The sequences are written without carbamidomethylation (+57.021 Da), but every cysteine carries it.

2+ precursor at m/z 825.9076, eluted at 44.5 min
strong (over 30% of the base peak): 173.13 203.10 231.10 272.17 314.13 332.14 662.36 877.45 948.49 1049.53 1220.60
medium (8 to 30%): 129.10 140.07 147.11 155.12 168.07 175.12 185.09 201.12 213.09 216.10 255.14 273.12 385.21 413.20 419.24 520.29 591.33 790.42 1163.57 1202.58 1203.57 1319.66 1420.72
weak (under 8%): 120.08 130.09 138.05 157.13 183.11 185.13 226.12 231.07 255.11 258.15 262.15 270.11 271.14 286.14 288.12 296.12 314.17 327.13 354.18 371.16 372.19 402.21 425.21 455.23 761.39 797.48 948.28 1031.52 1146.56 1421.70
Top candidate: TETVGNTASQAATFPR (near certain)
Modified residues: none
Mass error: -0.2 ppm
Matched intensity: 82%
Backbone bonds with an ion: 14 of 15
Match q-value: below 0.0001
Organism: Proteus mirabilis
Residues the ladder does not order: T1-E2
Ions assigned: 175.12 [y1] | 272.17 [y2] | 419.24 [y3] | 520.29 [y4] | 591.33 [y5] | 662.36 [y6] | 790.42 [y7] | 877.45 [y8] | 948.49 [y9] | 1049.53 [y10] | 1163.57 [y11] | 1220.60 [y12] | 1319.66 [y13] | 1420.72 [y14] | 231.10 [b2] | 332.14 [b3] | 255.14 [y2-NH3] | 402.21 [y3-NH3] | 1031.52 [y10-H2O] | 1146.56 [y11-NH3] | 1203.57 [y12-NH3] | 213.09 [b2-H2O] | 314.13 [b3-H2O] | 413.20 [b4-H2O] | 203.10 [a2] | 173.13 [internal TV-CO] | 183.11 [internal TV-H2O] | 201.12 [internal TV] | 216.10 [internal NT] | 255.11 [internal GNT-H2O] | 258.15 [internal TVG] | 271.14 [internal VGN] | 273.12 [internal GNT] | 372.19 [internal TVGN] | 120.08 [imm F]

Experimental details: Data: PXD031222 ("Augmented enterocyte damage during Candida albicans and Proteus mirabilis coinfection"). Organisms in this study: Candida albicans and Proteus mirabilis HI4320. Experimental condition: strain: HI4320; medium: KBM cell culture medium; treatment: none (unconditioned medium); time: 5 h. The protease used was trypsin. The instrument was Q Exactive HF.